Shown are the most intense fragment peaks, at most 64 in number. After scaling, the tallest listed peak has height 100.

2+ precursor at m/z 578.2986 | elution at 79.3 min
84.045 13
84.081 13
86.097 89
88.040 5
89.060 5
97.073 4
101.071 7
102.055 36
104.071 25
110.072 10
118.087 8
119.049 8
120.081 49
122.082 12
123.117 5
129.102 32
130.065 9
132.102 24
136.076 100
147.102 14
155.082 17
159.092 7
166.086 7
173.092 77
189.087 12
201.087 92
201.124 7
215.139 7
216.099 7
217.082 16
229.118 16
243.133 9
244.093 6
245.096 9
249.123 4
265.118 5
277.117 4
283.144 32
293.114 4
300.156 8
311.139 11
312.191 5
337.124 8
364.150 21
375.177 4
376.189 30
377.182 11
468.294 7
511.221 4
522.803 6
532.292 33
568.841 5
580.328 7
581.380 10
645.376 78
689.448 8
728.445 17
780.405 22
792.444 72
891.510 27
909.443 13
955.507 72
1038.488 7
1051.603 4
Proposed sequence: AEYFLRPM[Oxidation]L [0.99]
Mods: oxidation on M8
Mass error: +2.8 ppm
Explained intensity: 73%
Bond coverage: 6 of 8
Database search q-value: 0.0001
Protein match: Importin-5 (IPO5, O00410)
Measured neutral mass: 1154.583 Da
Residues whose order the peaks leave open: A1-E2, P7-M8
What each peak is: 132.10 = y1 +L, 376.19 = y3 +PM[Oxidation], 532.29 = y4 +R, 645.38 = y5 +L, 792.44 = y6 +F, 955.51 = y7 +Y, 201.09 = b2 +AE, 364.15 = b3 +Y, 511.22 = b4 +F, 780.41 = b6 +LR, 215.14 = y2-CH4SO, 312.19 = y3-CH4SO, 468.29 = y4-CH4SO, 581.38 = y5-CH4SO, 728.45 = y6-CH4SO, 891.51 = y7-CH4SO, 173.09 = a2, 245.10 = int(PM[Oxidation]), 265.12 = int(EY-CO), 283.14 = int(YF-CO), 293.11 = int(EY), 311.14 = int(YF), 580.33 = int(YFLR), 84.05 = imm E-H2O, 86.10 = imm L/I, 102.06 = imm E, 120.08 = imm F, 136.08 = imm Y

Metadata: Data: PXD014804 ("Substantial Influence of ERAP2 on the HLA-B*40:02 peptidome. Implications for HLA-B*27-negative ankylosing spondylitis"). Sample organism: Homo sapiens. Conditions of this sample: strain: HMy2.C1R transfected with HLA-B*40:02; material: B lymphoblastoid cells; extract: HLA class I-bound peptides (W6/32 immunoaffinity, acid elution). Note that the peptides were measured with no protease digestion. The instrument in this experiment was Q Exactive; ions were fragmented by HCD.